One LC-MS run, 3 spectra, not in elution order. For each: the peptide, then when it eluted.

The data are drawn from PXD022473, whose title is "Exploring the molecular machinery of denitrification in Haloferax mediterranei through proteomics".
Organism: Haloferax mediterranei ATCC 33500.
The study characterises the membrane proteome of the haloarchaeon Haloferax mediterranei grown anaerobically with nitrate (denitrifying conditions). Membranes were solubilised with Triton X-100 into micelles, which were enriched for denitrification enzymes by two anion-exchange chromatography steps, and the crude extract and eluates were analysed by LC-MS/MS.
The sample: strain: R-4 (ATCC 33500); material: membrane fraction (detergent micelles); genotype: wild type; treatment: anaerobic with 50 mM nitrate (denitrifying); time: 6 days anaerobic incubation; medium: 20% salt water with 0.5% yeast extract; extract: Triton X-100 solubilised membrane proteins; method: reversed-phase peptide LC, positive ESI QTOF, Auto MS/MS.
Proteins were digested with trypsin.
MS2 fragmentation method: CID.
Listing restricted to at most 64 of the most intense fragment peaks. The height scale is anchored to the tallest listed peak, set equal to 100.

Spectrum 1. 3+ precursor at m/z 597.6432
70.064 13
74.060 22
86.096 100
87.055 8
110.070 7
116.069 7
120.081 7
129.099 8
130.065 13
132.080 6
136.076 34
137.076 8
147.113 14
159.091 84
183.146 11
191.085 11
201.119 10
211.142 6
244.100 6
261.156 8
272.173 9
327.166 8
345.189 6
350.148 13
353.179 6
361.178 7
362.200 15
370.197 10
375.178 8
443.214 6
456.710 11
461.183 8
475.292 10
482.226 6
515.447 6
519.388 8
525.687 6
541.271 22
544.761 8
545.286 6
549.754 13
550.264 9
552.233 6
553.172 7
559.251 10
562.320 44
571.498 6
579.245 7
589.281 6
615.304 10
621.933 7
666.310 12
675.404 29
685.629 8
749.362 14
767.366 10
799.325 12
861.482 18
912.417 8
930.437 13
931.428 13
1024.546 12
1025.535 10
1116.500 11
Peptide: ATHENITYWISITNK
Conf.: almost certain
Ion assignments:
y1 147.113
y1^2 74.060
y2 261.156
y3 362.200
y4 475.292
y5 562.320
y6 675.404
y7 861.482
y8 1024.546
b6 666.310
b7 767.366
b8 930.437
b9 1116.500
b10^2 615.304
y5-17 545.286
b7-18 749.362
b7-18^2 375.178
b8-18 912.417
b8-18^2 456.710
b9-18^2 549.754
internal YW 350.148
internal YWIS 550.264
Imm-L/I 86.096
Imm-N 87.055
Imm-H 110.070
Imm-Y 136.076
Imm-W 159.091
Recorded at 73.0 min

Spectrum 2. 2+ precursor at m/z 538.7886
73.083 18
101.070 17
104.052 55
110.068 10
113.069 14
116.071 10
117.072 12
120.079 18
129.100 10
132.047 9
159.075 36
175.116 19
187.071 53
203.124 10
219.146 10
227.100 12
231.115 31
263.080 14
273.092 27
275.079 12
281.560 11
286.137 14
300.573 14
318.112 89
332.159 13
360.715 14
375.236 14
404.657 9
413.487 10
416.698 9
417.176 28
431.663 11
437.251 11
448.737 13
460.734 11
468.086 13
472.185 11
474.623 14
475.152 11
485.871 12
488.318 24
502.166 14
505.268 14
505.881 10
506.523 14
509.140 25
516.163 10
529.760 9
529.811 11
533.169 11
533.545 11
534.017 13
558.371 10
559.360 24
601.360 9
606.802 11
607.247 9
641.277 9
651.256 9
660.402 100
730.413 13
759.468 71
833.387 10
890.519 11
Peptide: DAMVTALSIR
Conf.: highly likely
Ion assignments:
y1 175.116
y3 375.236
y4 488.318
y5 559.360
y6 660.402
y7 759.468
y8 890.519
b2 187.071
b3 318.112
b4 417.176
y8-17^2 437.251
a2 159.075
internal MV 231.115
Imm-M 104.052
Recorded at 62.0 min

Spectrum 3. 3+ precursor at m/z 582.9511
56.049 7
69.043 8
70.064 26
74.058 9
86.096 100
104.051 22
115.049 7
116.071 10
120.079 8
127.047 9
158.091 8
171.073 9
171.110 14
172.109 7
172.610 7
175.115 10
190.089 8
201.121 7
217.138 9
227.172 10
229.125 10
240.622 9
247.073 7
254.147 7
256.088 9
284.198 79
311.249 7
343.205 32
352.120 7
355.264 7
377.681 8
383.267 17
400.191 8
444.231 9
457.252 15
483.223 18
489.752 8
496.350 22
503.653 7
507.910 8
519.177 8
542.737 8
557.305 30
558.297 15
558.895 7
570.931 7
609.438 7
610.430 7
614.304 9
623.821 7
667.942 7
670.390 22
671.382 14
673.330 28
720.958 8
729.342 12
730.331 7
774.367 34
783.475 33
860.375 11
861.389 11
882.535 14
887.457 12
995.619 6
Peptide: GGGSELLDMLTDTNPAR
Conf.: almost certain
Ion assignments:
y3 343.205
y3^2 172.109
y4 457.252
y4^2 229.125
y5 558.297
y6 673.330
y7 774.367
y8 887.457
y8^2 444.231
y11^2 623.821
b2 115.049
b7 614.304
b8 729.342
b9 860.375
y1-17 158.091
b6-18 483.223
internal LL 227.172
internal DM 247.073
Imm-P 70.064
Imm-L/I 86.096
Imm-M 104.051
Recorded at 88.4 min